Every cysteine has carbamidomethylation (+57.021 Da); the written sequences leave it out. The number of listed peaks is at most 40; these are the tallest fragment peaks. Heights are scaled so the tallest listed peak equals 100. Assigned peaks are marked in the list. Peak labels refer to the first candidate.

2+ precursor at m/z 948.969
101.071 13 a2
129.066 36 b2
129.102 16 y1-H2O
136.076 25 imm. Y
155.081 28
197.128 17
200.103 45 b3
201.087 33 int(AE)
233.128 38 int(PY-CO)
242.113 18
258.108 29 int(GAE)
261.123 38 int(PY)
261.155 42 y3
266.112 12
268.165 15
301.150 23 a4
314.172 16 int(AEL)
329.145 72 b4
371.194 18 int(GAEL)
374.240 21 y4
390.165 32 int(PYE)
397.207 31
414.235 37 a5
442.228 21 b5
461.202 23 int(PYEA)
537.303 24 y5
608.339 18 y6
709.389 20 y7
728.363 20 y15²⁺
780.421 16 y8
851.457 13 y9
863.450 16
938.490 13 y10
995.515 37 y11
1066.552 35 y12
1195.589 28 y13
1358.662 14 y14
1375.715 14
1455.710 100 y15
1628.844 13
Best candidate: AGAELPYEAGSAATAYIGGK
Certainty: 0.99
Could also be: none in contention
Calculated monoisotopic mass: 1895.9265 Da
Observed mass: 1895.923 Da
Termini: one end was not made by the enzyme

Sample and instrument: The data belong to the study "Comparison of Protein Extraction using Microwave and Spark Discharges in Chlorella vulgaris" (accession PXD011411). The sample comes from Chlorella vulgaris. Protein digestion was performed with trypsin. The measurements used Q Exactive as the mass spectrometer and HCD for fragmentation.